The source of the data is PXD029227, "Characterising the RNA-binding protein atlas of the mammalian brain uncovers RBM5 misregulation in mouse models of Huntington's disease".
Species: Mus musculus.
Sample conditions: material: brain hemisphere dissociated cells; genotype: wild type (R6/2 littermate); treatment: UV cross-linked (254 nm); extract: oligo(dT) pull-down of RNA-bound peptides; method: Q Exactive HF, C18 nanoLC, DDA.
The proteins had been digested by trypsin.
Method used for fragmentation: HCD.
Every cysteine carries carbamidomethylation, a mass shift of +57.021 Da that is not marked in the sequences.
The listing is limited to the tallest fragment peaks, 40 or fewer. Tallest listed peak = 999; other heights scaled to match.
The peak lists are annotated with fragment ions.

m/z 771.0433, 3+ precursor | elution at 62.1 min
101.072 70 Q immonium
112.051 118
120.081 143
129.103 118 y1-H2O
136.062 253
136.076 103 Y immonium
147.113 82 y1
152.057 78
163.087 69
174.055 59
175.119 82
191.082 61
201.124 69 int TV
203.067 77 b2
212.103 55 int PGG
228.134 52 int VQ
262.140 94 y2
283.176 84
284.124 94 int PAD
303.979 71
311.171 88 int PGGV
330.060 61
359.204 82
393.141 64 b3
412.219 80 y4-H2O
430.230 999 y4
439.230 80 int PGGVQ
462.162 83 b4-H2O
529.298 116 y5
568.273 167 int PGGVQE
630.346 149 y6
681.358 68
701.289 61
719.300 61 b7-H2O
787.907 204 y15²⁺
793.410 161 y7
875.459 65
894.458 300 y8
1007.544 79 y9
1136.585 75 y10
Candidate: SDW[Trp->Kynurenin]SVGTPGGVQEITYTVPADK
Assignment confidence: very likely
Competing matches: none in contention
Chemical formula: C101H155N25O37
Calculated mass: 2310.1016 Da
Matched intensity: 72%
Bonds covered: 12 of 21
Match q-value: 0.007
Protein match: Far upstream element (FUSE) binding protein 3 (Fubp3, Q3TIX6)
Position in protein: 344-365
Species: Mus musculus
Precursor neutral mass: 2310.108 Da
Stretches of unproven order: S1-D2, S4-T7, P8-Q12, P19-A20